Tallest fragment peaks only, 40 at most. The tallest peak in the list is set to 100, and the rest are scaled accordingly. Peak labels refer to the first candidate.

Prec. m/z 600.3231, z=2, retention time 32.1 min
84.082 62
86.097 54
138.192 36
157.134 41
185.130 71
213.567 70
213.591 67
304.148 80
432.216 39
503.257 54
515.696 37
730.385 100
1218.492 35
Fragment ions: y4 (432.216), y5 (503.257), y7 (730.385), b2 (185.130), a2 (157.134), imm(L/I) (86.097)
Candidates:
  LAADVGK(+42.01)AGAER 0.90
PTMs: acetylation on K7
Formula: C50H86N16O18
Theoretical neutral mass: 1198.6306 Da
Matched intensity: 48%
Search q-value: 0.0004

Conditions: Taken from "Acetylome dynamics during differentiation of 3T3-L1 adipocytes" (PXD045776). The sample material stems from Mus musculus. Sample details: strain: 3T3-L1; material: differentiating adipocyte cells; extract: acetyl-lysine peptide immunoaffinity enrichment. The sample was digested using trypsin. MS/MS acquired on Q Exactive HF.